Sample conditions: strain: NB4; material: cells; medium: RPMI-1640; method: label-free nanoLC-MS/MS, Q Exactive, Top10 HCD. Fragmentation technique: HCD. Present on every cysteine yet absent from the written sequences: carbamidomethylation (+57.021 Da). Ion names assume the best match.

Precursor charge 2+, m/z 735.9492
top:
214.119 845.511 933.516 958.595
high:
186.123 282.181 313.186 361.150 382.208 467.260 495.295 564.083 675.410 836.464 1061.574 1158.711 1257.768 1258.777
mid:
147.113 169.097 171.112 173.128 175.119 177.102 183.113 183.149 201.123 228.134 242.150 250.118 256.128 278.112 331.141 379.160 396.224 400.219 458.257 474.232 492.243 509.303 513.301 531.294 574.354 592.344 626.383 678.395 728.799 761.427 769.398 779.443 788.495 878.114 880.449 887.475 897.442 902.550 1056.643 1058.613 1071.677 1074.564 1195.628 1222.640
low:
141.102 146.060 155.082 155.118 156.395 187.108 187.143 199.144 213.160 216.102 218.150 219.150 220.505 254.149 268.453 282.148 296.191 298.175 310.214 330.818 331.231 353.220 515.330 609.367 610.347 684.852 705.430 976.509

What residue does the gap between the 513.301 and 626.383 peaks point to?
Difference 113.082, in line with leucine or isoleucine (L/I) (residue mass 113.084).

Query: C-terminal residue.
K (lysine).

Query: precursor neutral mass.
The expression (m/z − 1.00728) × 2 evaluates to 1469.884 Da.

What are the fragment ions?
147.113 is y1 +K, 218.150 is y2 +A, 331.231 is y3 +L, 574.354 is y6 +GSV, 675.410 is y7 +T, 788.495 is y8 +I, 845.511 is y9 +G, 958.595 is y10 +L, 1071.677 is y11 +I, 1158.711 is y12 +S, 1257.768 is y13 +V, 214.119 is b2 +NV, 313.186 is b3 +V, 400.219 is b4 +S, 513.301 is b5 +I, 626.383 is b6 +L, 201.123 is y2-NH3, 382.208 is b4-H2O, 495.295 is b5-H2O, 609.367 is b6-NH3, 186.123 is a2, 169.097 is int(VS-H2O), 171.112 is int(LG), 187.108 is int(VS), 199.144 is int(VV), 213.160 is int(VL), 1258.777 is y13 isotope

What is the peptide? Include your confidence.
NVVSILGITGSVLAK
Posterior probability: 99%

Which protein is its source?
HEAT repeat-containing protein 3 (HEATR3, Q7Z4Q2), residues 558 to 572.

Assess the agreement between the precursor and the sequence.
The deviation from the calculated m/z of 735.9481 is +1.4 ppm.

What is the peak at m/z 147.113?
The ion at m/z 147.113 is y1, corresponding to the last residue (K), charge 1+.

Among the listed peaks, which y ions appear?
y1, y2, y3, y6, y7, y8, y9, y10, y11, y12 and y13.